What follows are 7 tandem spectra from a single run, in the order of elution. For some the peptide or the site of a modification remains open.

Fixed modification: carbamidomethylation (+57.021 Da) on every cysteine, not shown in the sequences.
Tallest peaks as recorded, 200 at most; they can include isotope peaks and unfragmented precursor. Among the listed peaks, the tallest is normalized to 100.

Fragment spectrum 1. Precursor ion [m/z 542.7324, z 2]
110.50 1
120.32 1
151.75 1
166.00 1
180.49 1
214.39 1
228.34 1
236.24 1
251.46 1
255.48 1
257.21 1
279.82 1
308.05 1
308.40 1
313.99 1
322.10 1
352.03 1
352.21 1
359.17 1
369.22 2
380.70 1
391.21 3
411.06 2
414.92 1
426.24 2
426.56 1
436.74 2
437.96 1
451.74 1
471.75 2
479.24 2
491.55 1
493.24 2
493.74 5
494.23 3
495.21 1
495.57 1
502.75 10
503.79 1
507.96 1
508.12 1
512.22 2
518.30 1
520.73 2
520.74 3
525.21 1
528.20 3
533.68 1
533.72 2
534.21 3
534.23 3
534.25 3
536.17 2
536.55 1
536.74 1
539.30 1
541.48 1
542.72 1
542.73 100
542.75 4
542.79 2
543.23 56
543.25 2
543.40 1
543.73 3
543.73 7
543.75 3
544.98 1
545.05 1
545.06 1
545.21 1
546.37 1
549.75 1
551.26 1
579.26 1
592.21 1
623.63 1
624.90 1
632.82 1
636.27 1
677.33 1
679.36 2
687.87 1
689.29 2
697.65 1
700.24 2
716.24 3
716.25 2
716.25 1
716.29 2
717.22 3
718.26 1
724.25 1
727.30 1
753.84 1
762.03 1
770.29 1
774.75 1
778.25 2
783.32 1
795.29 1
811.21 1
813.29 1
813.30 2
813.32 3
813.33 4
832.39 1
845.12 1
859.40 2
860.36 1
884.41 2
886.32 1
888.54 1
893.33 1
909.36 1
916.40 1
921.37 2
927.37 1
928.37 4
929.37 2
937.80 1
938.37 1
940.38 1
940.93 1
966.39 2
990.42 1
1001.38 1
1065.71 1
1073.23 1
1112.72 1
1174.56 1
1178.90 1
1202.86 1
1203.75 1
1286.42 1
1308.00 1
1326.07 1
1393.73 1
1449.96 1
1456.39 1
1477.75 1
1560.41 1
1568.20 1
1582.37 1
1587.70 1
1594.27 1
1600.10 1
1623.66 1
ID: RDSY[Phospho]GGPPR (secure)
Peak identities:
mz,ion
359.17,b3+
369.22,y3+
426.24,y4+
493.74,precursor-H3PO4++
533.72,precursor-H2O++
534.21,precursor-NH3++
534.23,precursor-H2O++ 13C
542.73,precursor++
543.23,precursor++ 13C
716.24,b6+
795.29,b7-H2O+
813.29,b7+
813.33,y7+
893.33,b8-NH3+
928.37,y8+
929.37,y8+ 13C

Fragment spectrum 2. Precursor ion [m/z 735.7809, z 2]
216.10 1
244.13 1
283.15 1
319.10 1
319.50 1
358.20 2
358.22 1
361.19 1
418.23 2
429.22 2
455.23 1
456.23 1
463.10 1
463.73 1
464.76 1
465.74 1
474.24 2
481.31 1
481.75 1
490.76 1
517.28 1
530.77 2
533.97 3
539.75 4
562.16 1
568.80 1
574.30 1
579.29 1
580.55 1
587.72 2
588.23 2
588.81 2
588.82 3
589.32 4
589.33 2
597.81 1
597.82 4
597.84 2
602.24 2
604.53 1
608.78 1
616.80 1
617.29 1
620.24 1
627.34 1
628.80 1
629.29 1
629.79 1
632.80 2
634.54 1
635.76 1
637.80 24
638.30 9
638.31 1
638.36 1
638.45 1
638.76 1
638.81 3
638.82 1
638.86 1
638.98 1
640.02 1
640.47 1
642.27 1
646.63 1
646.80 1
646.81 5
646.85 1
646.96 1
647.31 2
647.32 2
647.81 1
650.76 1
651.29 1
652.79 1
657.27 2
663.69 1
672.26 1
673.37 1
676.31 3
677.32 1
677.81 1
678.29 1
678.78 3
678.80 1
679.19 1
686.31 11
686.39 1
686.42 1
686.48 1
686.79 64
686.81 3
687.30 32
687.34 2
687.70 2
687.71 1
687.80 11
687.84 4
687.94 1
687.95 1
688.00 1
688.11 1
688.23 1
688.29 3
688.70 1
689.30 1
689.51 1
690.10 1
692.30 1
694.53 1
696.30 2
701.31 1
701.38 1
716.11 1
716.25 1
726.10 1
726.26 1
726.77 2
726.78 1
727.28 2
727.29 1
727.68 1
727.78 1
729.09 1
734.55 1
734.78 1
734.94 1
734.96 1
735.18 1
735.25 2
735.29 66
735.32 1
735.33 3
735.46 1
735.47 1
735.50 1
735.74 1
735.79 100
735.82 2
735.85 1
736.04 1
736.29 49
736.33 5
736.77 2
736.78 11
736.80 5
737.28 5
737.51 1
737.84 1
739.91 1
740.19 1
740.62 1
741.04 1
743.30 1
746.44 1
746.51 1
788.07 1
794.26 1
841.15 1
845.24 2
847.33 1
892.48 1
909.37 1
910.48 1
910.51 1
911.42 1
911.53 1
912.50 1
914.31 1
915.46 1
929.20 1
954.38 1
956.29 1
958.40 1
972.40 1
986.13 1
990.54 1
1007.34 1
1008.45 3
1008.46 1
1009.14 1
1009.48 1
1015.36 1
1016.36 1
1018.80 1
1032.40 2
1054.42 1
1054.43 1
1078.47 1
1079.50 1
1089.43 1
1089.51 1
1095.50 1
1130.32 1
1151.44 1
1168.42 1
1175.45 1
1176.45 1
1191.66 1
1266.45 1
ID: S[Phospho]KS[Phospho]PAS[Phospho]VDRQR (uncertain)
Peak identities:
mz,ion
463.10,b3+
574.30,y4+
588.23,y9++
673.37,y5+
686.79,precursor-H3PO4++
687.30,precursor-H3PO4++ 13C
726.77,precursor-H2O++
727.28,precursor-NH3++
727.78,precursor-NH3++ 13C
910.48,y8-H3PO4+
911.42,y7+
914.31,b8-H3PO4+
1008.46,y8+
1175.45,y9+
1176.45,y9+ 13C

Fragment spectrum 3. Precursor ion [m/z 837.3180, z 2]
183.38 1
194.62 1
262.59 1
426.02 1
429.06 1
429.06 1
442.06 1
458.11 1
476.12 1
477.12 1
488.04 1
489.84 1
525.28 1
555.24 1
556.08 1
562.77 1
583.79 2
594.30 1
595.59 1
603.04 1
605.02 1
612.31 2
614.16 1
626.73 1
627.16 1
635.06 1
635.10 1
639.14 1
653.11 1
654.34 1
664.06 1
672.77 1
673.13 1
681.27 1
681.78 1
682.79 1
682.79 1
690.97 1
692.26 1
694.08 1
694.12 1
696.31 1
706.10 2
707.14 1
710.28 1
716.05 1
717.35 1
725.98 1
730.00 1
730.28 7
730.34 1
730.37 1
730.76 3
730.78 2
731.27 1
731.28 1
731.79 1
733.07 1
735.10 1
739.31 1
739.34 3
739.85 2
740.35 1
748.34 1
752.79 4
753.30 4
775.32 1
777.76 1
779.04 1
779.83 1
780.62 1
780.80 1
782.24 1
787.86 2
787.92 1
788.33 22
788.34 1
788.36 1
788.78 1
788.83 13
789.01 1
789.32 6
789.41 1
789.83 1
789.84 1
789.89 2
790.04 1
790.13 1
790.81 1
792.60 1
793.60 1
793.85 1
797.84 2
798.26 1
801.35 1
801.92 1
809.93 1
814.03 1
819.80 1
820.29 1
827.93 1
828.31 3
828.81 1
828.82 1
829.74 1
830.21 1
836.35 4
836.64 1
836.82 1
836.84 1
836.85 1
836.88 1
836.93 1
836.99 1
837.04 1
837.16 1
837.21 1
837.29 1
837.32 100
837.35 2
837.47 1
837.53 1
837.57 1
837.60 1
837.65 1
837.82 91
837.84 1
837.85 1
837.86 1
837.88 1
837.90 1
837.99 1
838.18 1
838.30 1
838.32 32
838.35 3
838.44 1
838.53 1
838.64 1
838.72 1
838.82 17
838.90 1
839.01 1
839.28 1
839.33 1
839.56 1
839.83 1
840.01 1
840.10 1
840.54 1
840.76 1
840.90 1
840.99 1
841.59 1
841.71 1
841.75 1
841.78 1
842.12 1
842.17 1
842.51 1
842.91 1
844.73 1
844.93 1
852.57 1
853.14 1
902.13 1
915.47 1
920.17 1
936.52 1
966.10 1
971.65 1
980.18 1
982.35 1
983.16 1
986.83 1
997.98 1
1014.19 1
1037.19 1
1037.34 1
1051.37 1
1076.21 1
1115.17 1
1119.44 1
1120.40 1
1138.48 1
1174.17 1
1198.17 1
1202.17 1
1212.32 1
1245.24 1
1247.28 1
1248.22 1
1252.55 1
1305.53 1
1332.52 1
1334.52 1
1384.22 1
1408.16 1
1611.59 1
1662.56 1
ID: VDGPRS[Phospho]PSY[Phospho]GRS[Phospho]R (outside chance) or VDGPRSPS[Phospho]Y[Phospho]GRS[Phospho]R (outside chance) or VDGPRS[Phospho]PS[Phospho]Y[Phospho]GRSR (outside chance) or VDGPRS[Phospho]PS[Phospho]YGRS[Phospho]R (outside chance)
Peak identities, taking the likeliest candidate:
mz,ion
525.28,b5+
555.24,y4+
594.30,b6-H3PO4+
681.27,y11-H3PO4++
692.26,b6+
730.28,y11++
788.33,precursor-H3PO4++
798.26,y5+
828.31,precursor-H2O++
828.81,precursor-H2O++ 13C
828.82,precursor-H2O++ 13C
837.32,precursor++
982.35,y7+
1051.37,y8-H3PO4+
1332.52,b11+

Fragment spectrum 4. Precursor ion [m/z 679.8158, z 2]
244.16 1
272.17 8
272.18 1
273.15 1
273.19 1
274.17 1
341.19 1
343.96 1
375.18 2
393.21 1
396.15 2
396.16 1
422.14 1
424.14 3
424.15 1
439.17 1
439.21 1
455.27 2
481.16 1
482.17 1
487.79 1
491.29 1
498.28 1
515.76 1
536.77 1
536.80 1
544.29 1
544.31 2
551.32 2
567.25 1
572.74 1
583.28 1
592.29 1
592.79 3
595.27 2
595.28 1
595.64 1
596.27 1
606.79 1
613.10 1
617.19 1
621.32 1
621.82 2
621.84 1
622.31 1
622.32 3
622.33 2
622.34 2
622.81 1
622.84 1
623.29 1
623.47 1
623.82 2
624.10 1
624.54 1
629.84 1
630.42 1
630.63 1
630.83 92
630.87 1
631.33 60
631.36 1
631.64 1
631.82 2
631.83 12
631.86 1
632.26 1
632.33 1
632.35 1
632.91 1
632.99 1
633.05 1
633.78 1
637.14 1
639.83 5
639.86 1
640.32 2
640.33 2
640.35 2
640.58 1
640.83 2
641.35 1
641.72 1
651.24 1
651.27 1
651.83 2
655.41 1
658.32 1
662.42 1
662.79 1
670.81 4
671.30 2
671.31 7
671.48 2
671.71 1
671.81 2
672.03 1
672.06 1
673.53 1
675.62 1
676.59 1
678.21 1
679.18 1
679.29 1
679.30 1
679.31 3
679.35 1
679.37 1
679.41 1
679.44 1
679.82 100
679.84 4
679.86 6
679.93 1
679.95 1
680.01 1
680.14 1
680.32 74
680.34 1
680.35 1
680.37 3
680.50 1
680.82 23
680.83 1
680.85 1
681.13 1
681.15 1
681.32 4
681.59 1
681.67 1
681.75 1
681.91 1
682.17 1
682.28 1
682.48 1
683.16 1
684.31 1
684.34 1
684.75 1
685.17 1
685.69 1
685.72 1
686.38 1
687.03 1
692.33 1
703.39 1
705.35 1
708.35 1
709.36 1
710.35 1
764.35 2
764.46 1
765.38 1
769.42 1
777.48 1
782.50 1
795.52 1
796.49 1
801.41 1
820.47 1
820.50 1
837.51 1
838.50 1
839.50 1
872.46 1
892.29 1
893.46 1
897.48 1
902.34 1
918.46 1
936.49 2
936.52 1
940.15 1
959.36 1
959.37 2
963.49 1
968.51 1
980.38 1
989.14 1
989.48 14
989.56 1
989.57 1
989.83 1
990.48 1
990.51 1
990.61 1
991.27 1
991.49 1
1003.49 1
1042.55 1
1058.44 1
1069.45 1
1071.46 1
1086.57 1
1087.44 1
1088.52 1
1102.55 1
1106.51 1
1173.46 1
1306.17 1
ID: no reliable match

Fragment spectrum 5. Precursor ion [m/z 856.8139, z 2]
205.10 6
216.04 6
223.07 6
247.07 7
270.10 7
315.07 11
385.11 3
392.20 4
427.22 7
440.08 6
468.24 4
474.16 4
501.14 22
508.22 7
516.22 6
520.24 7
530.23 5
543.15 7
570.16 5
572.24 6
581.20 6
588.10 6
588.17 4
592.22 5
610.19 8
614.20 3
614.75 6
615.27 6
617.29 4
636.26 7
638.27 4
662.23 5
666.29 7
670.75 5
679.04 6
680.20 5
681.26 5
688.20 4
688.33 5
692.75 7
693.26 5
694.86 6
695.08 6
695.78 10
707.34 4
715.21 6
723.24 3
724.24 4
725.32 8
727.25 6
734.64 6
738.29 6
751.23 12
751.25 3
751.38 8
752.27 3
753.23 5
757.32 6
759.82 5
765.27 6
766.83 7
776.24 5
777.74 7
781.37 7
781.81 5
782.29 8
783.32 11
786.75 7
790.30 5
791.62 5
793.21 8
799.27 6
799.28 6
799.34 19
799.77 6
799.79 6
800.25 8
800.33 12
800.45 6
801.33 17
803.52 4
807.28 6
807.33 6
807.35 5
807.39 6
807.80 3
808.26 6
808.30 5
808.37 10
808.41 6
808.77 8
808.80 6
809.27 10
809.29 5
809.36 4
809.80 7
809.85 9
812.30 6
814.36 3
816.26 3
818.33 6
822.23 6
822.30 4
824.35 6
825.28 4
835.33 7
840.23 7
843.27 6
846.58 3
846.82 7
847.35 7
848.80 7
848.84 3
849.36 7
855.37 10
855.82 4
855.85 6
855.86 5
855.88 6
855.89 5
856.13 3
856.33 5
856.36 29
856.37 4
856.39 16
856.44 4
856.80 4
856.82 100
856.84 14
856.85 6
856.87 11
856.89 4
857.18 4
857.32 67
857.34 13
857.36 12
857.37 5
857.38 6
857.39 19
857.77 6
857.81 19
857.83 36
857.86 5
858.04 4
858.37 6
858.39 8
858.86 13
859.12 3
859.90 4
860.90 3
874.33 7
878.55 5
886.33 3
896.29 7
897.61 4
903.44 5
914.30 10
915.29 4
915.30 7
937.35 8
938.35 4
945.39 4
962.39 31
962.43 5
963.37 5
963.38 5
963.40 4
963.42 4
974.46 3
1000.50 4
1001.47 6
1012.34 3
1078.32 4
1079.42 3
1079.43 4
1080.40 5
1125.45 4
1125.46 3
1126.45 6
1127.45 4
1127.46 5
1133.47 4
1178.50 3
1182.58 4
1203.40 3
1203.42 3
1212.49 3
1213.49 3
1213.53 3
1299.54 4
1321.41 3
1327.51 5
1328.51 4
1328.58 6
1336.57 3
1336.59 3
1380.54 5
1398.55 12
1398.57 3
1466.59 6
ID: AY[Phospho]ADSYYYEDGGMK (uncertain)
Peak identities:
mz,ion
315.07,b2+
392.20,y4+
501.14,b4+
570.16,b5-H2O+
588.17,b5+
636.26,y6+
723.24,a6+
751.23,b6+
782.29,y7-NH3+
799.34,y7+
812.30,y13-H2O++
856.82,precursor++
896.29,b7-H2O+
914.30,b7+
915.30,b7+ 13C
962.39,y8+
1125.45,y9+
1212.49,y10+
1213.49,y10+ 13C
1321.41,b10+
1327.51,y11+
1328.51,y11+ 13C
1380.54,y12-H2O+
1398.55,y12+

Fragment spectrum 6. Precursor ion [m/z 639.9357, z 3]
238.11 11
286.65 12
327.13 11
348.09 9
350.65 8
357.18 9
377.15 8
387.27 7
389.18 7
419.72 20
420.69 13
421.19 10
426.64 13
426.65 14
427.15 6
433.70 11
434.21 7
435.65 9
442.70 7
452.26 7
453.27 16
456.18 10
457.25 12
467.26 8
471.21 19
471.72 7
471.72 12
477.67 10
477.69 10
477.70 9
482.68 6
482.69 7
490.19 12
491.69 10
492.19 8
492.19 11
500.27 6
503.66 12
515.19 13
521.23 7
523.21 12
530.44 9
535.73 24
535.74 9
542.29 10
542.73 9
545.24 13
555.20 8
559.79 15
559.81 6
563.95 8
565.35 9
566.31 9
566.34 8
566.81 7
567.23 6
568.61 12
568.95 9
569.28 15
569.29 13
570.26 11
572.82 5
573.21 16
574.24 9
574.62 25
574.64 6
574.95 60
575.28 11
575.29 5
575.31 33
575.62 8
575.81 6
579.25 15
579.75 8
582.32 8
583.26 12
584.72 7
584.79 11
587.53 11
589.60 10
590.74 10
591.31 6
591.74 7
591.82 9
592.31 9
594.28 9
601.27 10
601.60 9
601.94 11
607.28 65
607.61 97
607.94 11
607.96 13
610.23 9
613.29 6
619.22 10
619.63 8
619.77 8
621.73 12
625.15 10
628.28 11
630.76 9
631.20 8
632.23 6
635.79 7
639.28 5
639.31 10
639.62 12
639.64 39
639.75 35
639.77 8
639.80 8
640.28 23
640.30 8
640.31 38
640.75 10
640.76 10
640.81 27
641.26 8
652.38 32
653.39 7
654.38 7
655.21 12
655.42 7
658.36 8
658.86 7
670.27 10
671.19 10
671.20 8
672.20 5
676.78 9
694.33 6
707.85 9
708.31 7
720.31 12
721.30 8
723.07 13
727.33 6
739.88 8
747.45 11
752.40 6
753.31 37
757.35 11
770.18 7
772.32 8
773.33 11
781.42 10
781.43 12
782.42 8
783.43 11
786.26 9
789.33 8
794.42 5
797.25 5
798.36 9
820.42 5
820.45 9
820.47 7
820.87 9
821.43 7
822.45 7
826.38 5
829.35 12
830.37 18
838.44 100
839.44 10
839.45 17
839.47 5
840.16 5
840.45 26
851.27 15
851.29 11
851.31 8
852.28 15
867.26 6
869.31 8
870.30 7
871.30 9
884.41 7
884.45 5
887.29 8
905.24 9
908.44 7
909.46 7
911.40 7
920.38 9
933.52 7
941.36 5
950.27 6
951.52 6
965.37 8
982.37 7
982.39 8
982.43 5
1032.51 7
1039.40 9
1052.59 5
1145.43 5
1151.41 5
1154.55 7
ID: T[Phospho]RS[Phospho]PS[Phospho]PTLGESLAPHK (favoured) or TRS[Phospho]PS[Phospho]PT[Phospho]LGESLAPHK (outside chance)
Peak identities, taking the likeliest candidate:
mz,ion
419.72,y8++
452.26,y4+
467.26,y9-H2O++
491.69,b8-H3PO4++
492.19,b8-H3PO4++ 13C
565.35,y5+
566.31,y11-H2O++
566.81,y11-H2O++ 13C
575.31,y11++
575.81,y11++ 13C
584.72,b10-H3PO4++
607.28,precursor-H3PO4+++
607.61,precursor-H3PO4+++ 13C
607.94,precursor-H3PO4+++ 13C2
652.38,y6+
658.36,y13-H3PO4++
658.86,y13-H3PO4++ 13C
671.19,b5-H3PO4+
672.20,b5-H3PO4+ 13C
720.31,b13-H3PO4++
781.42,y7+
782.42,y7+ 13C
820.42,y8-H2O+
838.44,y8+
839.44,y8+ 13C
839.45,y8+ 13C
933.52,y9-H2O+
951.52,y9+
982.39,b8-H3PO4+
1039.40,b9-H3PO4+
1052.59,y10+

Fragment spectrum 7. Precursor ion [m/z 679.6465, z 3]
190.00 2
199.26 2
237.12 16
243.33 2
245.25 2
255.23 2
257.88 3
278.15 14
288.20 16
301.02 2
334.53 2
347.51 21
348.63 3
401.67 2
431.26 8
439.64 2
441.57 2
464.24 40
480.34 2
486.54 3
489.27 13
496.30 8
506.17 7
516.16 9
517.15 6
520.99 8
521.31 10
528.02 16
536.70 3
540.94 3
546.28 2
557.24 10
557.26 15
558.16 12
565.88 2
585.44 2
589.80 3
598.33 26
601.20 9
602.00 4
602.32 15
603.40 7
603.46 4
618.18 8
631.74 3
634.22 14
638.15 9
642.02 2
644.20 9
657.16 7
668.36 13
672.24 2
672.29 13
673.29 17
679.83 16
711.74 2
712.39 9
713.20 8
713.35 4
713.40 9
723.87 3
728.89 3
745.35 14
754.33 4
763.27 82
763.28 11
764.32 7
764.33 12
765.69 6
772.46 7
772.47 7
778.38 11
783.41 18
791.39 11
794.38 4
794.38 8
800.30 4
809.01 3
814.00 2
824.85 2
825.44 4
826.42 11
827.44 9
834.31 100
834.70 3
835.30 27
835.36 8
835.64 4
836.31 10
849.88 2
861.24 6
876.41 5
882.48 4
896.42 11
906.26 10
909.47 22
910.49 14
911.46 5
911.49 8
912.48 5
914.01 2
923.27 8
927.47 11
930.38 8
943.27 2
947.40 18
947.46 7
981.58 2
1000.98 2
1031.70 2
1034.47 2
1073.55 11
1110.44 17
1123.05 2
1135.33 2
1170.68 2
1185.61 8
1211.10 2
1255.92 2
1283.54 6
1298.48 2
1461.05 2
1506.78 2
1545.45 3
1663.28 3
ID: PVLTQESATYIAEEY[Phospho]SR (probable)
Peak identities:
mz,ion
521.31,b5-H2O+
634.22,y4+
668.36,b6+
763.27,y5+
826.42,b8+
827.44,b8+ 13C
834.31,y6+
909.47,b9-H2O+
927.47,b9+
947.40,y7+
1110.44,y8+
1185.61,b11-H2O+

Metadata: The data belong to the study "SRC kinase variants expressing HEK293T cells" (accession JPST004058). The origin of the sample is Homo sapiens. The sample: strain: HEK293T; material: cell lysate; extract: TiO2 phosphopeptide enrichment. The proteins were cleaved with trypsin.